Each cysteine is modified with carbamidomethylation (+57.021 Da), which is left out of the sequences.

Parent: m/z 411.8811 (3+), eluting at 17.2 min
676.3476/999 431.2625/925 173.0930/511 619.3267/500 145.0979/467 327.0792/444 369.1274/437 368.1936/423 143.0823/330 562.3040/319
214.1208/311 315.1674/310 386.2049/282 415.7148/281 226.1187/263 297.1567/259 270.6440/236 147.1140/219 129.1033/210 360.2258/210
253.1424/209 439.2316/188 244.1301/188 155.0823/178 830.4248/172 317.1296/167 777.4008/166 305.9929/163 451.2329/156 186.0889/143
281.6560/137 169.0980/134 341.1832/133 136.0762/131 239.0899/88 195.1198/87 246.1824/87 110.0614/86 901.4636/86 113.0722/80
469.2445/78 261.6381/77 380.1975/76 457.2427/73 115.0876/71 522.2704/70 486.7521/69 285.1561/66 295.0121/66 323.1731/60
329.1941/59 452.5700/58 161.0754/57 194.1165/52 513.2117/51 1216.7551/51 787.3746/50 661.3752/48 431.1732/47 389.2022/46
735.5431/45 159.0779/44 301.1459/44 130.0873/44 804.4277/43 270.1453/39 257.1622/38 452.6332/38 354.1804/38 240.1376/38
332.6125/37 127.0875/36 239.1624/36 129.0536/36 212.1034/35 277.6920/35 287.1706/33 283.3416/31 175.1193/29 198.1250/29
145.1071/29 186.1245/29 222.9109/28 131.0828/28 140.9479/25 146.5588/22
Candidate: ATAAAATGGMANVK (confidence 99%)
PTMs: none
Formula: C50H88N16O18S
Calculated monoisotopic mass: 1232.6183 Da
Error: +2.5 ppm
Precursor neutral mass: 1232.621 Da
Order not shown by the fragments: A1-T2
Assignments: y1 (147.1140), y2 (246.1824), y3 (360.2258), y4 (431.2625), y5 (562.3040), y5^2 (281.6560), y6 (619.3267), y7 (676.3476), y8 (777.4008), y8^2 (389.2022), b2 (173.0930), b3 (244.1301), b4 (315.1674), b5 (386.2049), b6 (457.2427), y1-H2O (129.1033), y1-NH3 (130.0873), y8-H2O^2 (380.1975), y9-H2O (830.4248), y9-H2O^2 (415.7148), y10-H2O (901.4636), y10-H2O^2 (451.2329), y11-H2O^2 (486.7521), y12-H2O^2 (522.2704), b2-H2O (155.0823), b3-H2O (226.1187), b4-H2O (297.1567), b5-H2O (368.1936), b6-H2O (439.2316), a2 (145.0979), a4 (287.1706), internal-AA-CO (115.0876), internal-TG-CO (131.0828), internal-AA (143.0823), internal-TG (159.0779), internal-AN (186.0889), internal-NV-CO (186.1245), internal-NV (214.1208), internal-ANV (285.1561), internal-MAN (317.1296)

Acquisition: The sample comes from Homo sapiens. The spectra were recorded with HCD fragmentation.